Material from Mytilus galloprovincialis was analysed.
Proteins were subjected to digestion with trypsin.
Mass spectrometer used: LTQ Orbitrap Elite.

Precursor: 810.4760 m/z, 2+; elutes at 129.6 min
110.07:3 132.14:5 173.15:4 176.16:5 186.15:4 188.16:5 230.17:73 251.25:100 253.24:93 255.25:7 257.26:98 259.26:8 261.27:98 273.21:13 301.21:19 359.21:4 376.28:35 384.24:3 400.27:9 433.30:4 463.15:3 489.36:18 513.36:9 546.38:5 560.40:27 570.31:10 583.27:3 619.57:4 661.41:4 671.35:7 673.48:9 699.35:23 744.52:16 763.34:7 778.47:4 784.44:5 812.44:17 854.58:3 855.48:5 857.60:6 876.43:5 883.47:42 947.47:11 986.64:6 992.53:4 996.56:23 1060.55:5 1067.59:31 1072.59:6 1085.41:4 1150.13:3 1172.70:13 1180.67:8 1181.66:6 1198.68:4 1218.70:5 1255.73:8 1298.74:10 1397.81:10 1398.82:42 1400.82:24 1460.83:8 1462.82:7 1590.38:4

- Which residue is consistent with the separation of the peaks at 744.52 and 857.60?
  The step is 113.08; leucine or isoleucine (L/I) has residue mass 113.08 and matches it.

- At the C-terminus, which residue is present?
  It is lysine (K).

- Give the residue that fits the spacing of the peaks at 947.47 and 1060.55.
  With a residue mass of 113.08, leucine or isoleucine (L/I) matches the gap of 113.08.

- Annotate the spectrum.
  376.28,y1+ +K[+229.1629]
489.36,y2+ +I
560.40,y3+ +A
673.48,y4+ +I
744.52,y5+ +A
857.60,y6+ +L
986.64,y7+ +E
1172.70,y9+ +GE
301.21,b1+ +[+229.1629]-A
763.34,b5+
876.43,b6+ +L
947.47,b7+ +A
1060.55,b8+ +I
384.24,b2-CH4SO+
570.31,b4-CH4SO+
699.35,b5-CH4SO+
812.44,b6-CH4SO+
883.47,b7-CH4SO+
996.56,b8-CH4SO+
1067.59,b9-CH4SO+
1180.67,b10-CH4SO+
273.21,a1+
778.47,precursor-CH4SO++
230.17,cleaved tag

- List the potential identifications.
  [+229.1629]-AM[+15.9949]GEELAIAIK[+229.1629]
Confidence in the match: 0.99

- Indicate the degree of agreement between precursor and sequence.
  The computed m/z is 810.4758; the error is therefore +0.3 ppm.

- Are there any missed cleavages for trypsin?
  No.